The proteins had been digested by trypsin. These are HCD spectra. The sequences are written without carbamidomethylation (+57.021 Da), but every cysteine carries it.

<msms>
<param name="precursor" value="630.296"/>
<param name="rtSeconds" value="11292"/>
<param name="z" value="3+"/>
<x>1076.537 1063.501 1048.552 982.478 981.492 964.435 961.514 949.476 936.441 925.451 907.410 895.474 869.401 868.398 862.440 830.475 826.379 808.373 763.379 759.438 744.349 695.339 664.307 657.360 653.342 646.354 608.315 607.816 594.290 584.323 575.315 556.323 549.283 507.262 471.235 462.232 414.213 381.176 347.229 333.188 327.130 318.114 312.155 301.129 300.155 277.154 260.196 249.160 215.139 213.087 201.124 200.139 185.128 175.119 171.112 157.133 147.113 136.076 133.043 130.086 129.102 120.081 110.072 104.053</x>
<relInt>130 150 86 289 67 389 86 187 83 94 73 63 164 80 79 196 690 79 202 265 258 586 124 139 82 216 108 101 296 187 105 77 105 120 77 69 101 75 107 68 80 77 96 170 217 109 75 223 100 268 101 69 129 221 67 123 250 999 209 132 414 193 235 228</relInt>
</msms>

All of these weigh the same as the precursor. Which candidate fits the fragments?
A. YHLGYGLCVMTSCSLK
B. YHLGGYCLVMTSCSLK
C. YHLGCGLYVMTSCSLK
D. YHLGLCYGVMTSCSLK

YHLGLCYGVMTSCSLK, listed as D. b and y ion matches: 13 for A, 13 for B, 13 for C and 17 for D.

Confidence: near certain, 99%
Assignments: 104.053: imm(M), 110.072: imm(H), 129.102: y1-H2O, 130.086: y1-NH3, 133.043: imm(C(cam)), 136.076: imm(Y), 147.113: y1, 171.112: internal LG, 201.124: internal SL, 260.196: y2, 301.129: b2, 347.229: y3, 414.213: b3, 471.235: b4, 507.262: y4, 556.323: a5, 584.323: b5, 594.290: y5, 695.339: y6, 744.349: b6, 808.373: y7-H2O, 826.379: y7, 907.410: b7, 925.451: y8, 936.441: a8, 964.435: b8, 982.478: y9, 1063.501: b9
Probable second peptide in the scan: LADMALALESAR (2+, m/z 630.83): 175.119: y1, 185.128: b2, 300.155: b3, 333.188: y3, 462.232: y4, 575.315: y5, 646.354: y6, 759.438: y7, 830.475: y8, 961.514: y9, 1076.537: y10